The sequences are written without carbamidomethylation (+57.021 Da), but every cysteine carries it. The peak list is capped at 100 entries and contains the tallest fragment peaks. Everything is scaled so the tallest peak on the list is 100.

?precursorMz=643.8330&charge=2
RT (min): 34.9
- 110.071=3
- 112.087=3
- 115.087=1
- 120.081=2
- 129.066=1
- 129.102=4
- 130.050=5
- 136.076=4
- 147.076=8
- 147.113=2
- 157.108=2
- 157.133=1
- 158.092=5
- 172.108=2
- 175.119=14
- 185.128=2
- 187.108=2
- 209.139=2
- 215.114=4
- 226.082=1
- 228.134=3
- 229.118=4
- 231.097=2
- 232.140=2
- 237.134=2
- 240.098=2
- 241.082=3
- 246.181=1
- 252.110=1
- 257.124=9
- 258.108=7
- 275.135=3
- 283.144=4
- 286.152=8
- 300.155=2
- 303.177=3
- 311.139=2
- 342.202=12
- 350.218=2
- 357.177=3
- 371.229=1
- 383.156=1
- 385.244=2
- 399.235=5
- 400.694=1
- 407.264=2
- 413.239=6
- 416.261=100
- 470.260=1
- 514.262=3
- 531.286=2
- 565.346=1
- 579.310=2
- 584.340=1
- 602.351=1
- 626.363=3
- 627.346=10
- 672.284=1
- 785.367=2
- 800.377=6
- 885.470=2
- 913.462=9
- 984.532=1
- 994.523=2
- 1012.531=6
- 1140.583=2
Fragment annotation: {"y1 +Q": 147.076, "y2 +Q": 275.135, "b7": 800.377, "b7 2+": 400.694, "b8 +L": 913.462, "b9 +V": 1012.531, "b10 +Q": 1140.583, "y1-H2O": 129.066, "y1-NH3": 130.050, "y2-H2O": 257.124, "y2-NH3": 258.108, "y3-NH3": 357.177, "y4-NH3": 470.260, "b9-H2O": 994.523, "a8": 885.470, "a9": 984.532}
First choice: KPSETQELVQQ
Estimated confidence: 0.80
Neutral mass: 1285.651 Da

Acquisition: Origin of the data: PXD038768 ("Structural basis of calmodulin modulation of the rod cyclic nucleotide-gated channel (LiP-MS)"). This one is from Bos taurus. Enzyme used for proteolysis: trypsin. Which instrument and fragmentation? Orbitrap Exploris 480 and HCD.